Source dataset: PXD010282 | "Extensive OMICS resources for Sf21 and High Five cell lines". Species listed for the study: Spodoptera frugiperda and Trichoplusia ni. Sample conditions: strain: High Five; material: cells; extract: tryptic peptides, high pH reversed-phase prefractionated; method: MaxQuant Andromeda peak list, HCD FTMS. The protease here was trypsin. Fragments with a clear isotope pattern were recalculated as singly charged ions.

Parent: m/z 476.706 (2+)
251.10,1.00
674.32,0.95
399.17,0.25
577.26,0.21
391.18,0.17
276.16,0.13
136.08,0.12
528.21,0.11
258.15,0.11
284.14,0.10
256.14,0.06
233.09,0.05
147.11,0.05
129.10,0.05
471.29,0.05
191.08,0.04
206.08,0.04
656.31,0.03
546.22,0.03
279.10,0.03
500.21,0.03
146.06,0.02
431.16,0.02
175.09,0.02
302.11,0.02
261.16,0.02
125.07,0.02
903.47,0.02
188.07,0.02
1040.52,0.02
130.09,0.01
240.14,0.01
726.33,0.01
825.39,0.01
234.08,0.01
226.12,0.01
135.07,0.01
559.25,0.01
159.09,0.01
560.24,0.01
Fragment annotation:
- y1-H2O, 129.10
- y1-NH3, 130.09
- imm(Y), 136.08
- y1, 147.11
- imm(W), 159.09
- a2, 251.10
- PW-CO internal, 256.14
- y2-H2O, 258.15
- y2, 276.16
- b2, 279.10
- PW internal, 284.14
- WD internal, 302.11
- y3, 391.18
- PWD internal, 399.17
- WDE internal, 431.16
- PWDE internal, 528.21
- y4-H2O, 559.25
- y4-NH3, 560.24
- y4, 577.26
- y5-H2O, 656.31
- y5, 674.32
Candidate peptides:
* DYPWDEK: firm
Mods: none; Molecular formula: C44H57N9O15; Explained intensity: 89%; Cleavages seen: 5 of 6; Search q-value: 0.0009; Neutral mass: 951.397 Da